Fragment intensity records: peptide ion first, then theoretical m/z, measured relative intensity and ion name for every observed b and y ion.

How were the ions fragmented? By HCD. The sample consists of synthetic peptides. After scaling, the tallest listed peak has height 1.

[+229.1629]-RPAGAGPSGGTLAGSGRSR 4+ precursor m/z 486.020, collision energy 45
(175.119, 0.39) [y1]
(188.107, 0.04) [y5(3+)]
(193.639, 0.04) [b1(2+)]
(238.140, 0.03) [y4(2+)]
(262.151, 0.18) [y2]
(277.684, 0.02) [b3(2+)]
(281.656, 0.05) [y5(2+)]
(306.195, 0.09) [b4(2+)]
(310.167, 0.11) [y6(2+)]
(341.714, 0.07) [b5(2+)]
(345.686, 0.18) [y7(2+)]
(369.195, 0.02) [y12(3+)]
(370.224, 0.86) [b6(2+)]
(386.271, 0.15) [b1]
(401.546, 0.02) [y13(3+)]
(418.252, 0.02) [y3]
(418.751, 0.23) [b7(2+)]
(452.752, 0.07) [y9(2+)]
(462.267, 0.38) [b8(2+)]
(475.274, 0.05) [y4]
(481.262, 0.11) [y10(2+)]
(490.777, 0.62) [b9(2+)]
(509.773, 0.24) [y11(2+)]
(519.288, 1.00) [b10(2+)]
(553.289, 0.47) [y12(2+)]
(562.306, 0.07) [y5]
(569.812, 0.29) [b11(2+)]
(601.815, 0.08) [y13(2+)]
(619.327, 0.23) [y6]
(626.354, 0.06) [b12(2+)]
(630.326, 0.26) [y14(2+)]
(682.420, 0.08) [b5]
(690.364, 0.26) [y7]
(729.874, 0.04) [y17(2+)]
(739.441, 0.28) [b6]
(778.400, 0.05) [y18(2+)]
(803.448, 0.06) [y8]
(904.496, 0.02) [y9]
(980.547, 0.03) [b9]
(1018.539, 0.03) [y11]
(1037.569, 0.10) [b10]
(1105.571, 0.03) [y12]
(1138.617, 0.04) [b11]

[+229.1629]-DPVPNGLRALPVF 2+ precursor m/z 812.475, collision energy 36
(166.086, 0.02) [y1]
(265.155, 0.02) [y2]
(345.197, 1.00) [b1]
(362.207, 0.09) [y3]
(442.250, 0.11) [b2]
(475.292, 0.01) [y4]
(539.814, 0.12) [b8(2+)]
(541.318, 0.35) [b3]
(542.319, 0.04) [y10(2+)]
(575.333, 0.07) [b9(2+)]
(631.875, 0.13) [b10(2+)]
(680.401, 0.07) [b11(2+)]
(702.430, 0.02) [y6]
(729.935, 0.09) [b12(2+)]
(752.414, 0.02) [b5]
(809.435, 0.06) [b6]
(872.535, 0.03) [y8]
(922.520, 0.03) [b7]
(986.578, 0.03) [y9]
(1083.631, 0.33) [y10]
(1182.699, 0.04) [y11]
(1262.742, 0.04) [b10]
(1279.752, 0.82) [y12]

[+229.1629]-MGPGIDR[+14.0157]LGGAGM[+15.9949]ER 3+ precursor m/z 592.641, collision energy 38
(175.119, 1.00) [y1]
(290.131, 0.02) [y5(2+)]
(304.162, 0.23) [y2]
(361.211, 0.38) [b1]
(418.232, 0.31) [b2]
(485.771, 0.20) [b7(2+)]
(488.753, 0.27) [y9(2+)]
(508.218, 0.03) [y4]
(542.313, 0.09) [b8(2+)]
(546.267, 0.01) [y10(2+)]
(572.306, 0.55) [b4]
(599.334, 0.15) [b10(2+)]
(631.320, 0.12) [y12(2+)]
(634.853, 0.15) [b11(2+)]
(636.277, 0.05) [y6]
(663.364, 0.59) [b12(2+)]
(679.846, 0.02) [y13(2+)]
(685.390, 0.21) [b5]
(693.298, 0.19) [y7]
(708.357, 0.07) [y14(2+)]
(736.881, 0.07) [b13(2+)]
(800.417, 0.47) [b6]
(801.402, 0.16) [b14(2+)]
(806.383, 0.07) [y8]

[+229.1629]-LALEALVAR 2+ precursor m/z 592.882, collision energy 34
(175.119, 1.00) [y1]
(246.156, 0.09) [y2]
(343.254, 0.75) [b1]
(345.224, 0.06) [y3]
(414.291, 0.42) [b2]
(458.309, 0.05) [y4]
(527.375, 0.23) [b3]
(529.346, 0.66) [y5]
(656.418, 0.61) [b4]
(658.388, 0.21) [y6]
(727.455, 0.69) [b5]
(771.472, 0.31) [y7]
(840.539, 0.68) [b6]
(842.509, 0.70) [y8]
(939.608, 0.29) [b7]
(1010.645, 0.19) [b8]

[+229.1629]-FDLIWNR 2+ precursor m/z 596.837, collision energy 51
(175.119, 0.25) [y1]
(289.162, 0.04) [y2]
(377.239, 0.09) [b1]
(475.241, 0.04) [y3]
(492.266, 1.00) [b2]
(605.350, 0.18) [b3]
(701.409, 0.05) [y5]
(718.434, 0.02) [b4]

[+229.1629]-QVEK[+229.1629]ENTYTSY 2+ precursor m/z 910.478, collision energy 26
(269.113, 0.03) [y2]
(358.229, 0.15) [b1]
(370.161, 0.02) [y3]
(457.297, 0.08) [b2]
(533.224, 0.01) [y4]
(536.824, 0.14) [b5(2+)]
(586.340, 0.11) [b3]
(593.845, 0.16) [b6(2+)]
(634.272, 0.01) [y5]
(644.369, 0.36) [b7(2+)]
(725.901, 0.83) [b8(2+)]
(776.425, 1.00) [b9(2+)]
(819.941, 0.67) [b10(2+)]
(943.598, 0.03) [b4]
(1072.640, 0.03) [b5]
(1186.683, 0.03) [b6]
(1234.615, 0.07) [y8]
(1287.731, 0.02) [b7]
(1363.658, 0.06) [y9]
(1462.726, 0.09) [y10]

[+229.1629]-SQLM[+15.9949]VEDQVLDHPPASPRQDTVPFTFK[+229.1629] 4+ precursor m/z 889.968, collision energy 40
(317.202, 0.08) [b1]
(376.276, 0.38) [y1]
(434.760, 0.04) [y5(2+)]
(445.261, 0.22) [b2]
(523.344, 0.19) [y2]
(558.345, 0.36) [b3]
(607.335, 0.01) [y14(3+)]
(624.392, 0.23) [y3]
(639.686, 0.03) [y15(3+)]
(705.380, 0.35) [b4]
(771.460, 0.10) [y4]
(782.938, 0.06) [y11(2+)]
(804.449, 0.15) [b5]
(826.454, 0.05) [y12(2+)]
(861.972, 0.04) [y13(2+)]
(868.513, 0.57) [y5]
(910.499, 0.44) [y14(2+)]
(918.475, 0.02) [y22(3+)]
(933.491, 0.12) [b6]
(951.497, 0.05) [y23(3+)]
(953.483, 0.03) [b15(2+)]
(959.025, 1.00) [y15(2+)]
(967.581, 0.04) [y6]
(1027.555, 0.23) [y16(2+)]
(1048.518, 0.15) [b7]
(1068.629, 0.13) [y7]
(1085.068, 0.06) [y17(2+)]
(1141.610, 0.06) [y18(2+)]
(1176.577, 0.14) [b8]
(1183.656, 0.06) [y8]
(1255.174, 0.02) [y20(2+)]
(1275.645, 0.06) [b9]
(1312.687, 0.02) [y21(2+)]
(1503.756, 0.05) [b11]
(1620.832, 0.02) [y26(2+)]